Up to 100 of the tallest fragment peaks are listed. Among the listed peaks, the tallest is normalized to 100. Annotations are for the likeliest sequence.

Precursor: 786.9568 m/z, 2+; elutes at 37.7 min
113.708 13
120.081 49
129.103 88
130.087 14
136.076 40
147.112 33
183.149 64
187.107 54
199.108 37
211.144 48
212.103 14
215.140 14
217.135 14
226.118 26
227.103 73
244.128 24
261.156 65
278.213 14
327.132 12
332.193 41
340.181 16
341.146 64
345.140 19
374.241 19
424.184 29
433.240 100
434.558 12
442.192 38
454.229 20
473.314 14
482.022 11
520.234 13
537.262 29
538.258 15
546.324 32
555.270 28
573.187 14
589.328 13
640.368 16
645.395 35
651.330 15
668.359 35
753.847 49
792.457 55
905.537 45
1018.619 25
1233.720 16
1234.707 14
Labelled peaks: 120.081 imm. F, 129.103 y1-18, 130.087 y1-17, 147.112 y1, 183.149 a2, 199.108 int PE-28, 211.144 b2, 215.140 int TL, 227.103 int PE, 244.128 y2-17, 261.156 y2, 332.193 y3, 340.181 b3, 341.146 int PEN, 345.140 int ENT, 374.241 int LIF, 433.240 y4, 442.192 int PENT, 454.229 b4, 473.314 int LIFV, 537.262 b5-18, 538.258 b5-17, 546.324 y5, 555.270 b5, 640.368 a6, 645.395 y6, 651.330 b6-17, 668.359 b6, 792.457 y7, 905.537 y8, 1018.619 y9, 1233.720 y11
Shortlist:
#1 LPENTLIFVITANK 99%
Molecular formula: C73H121N17O21; Matched intensity: 78%; Bonds covered: 12 of 13; Stretches of unproven order: L1-P2

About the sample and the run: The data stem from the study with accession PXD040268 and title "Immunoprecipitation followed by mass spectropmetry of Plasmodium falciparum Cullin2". Material from Plasmodium falciparum 3D7 was analysed. Conditions of this sample: material: asexual blood-stage parasites (saponin-isolated); genotype: PfCullin-2-cDDHA knock-in (HA-tagged); treatment: bait PfCullin-2-HA; extract: anti-HA immunoprecipitate. The digest was prepared with trypsin. Mass spectrometer Q Exactive HF, fragmentation HCD.